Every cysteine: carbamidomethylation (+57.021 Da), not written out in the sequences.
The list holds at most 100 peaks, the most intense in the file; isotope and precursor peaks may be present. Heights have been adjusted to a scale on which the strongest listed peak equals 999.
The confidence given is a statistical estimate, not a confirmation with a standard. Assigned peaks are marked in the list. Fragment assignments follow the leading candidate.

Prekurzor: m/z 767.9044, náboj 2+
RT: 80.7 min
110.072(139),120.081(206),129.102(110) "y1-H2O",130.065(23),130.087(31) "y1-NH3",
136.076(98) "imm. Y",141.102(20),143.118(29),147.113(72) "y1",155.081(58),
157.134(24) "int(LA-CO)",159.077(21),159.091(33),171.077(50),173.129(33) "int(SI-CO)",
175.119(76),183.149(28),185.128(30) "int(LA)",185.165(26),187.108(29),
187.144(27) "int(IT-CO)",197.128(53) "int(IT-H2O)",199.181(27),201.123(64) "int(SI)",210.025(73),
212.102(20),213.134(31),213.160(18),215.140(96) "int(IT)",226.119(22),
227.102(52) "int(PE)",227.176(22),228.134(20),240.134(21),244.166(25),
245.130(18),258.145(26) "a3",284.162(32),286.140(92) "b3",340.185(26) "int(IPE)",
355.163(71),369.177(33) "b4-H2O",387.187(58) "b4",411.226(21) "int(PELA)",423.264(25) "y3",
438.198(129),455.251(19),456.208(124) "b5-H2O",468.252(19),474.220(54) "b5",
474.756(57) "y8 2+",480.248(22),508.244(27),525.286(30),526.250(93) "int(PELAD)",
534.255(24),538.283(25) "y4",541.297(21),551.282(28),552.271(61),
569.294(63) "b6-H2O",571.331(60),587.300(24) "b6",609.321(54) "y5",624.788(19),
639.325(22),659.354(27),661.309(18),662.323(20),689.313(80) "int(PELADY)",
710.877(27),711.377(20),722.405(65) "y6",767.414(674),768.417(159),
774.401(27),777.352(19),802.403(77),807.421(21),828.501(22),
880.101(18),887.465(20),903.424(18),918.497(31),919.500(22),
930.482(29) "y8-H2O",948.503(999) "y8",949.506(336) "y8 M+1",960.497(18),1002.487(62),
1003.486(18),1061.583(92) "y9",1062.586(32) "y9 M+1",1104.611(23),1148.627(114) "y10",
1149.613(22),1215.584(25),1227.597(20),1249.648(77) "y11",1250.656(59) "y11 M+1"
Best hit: GDITSIPELADYIK (prob. 0.99)
Error: +1.0 ppm
Share of listed intensity explained: 52%
Protein: Fermitin family homolog 2 (FERMT2, Q96AC1)
Location: 367-380
Species: Homo sapiens
Precursor neutral mass: 1533.794 Da

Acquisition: The sample originates from Homo sapiens. The data were collected using HCD fragmentation.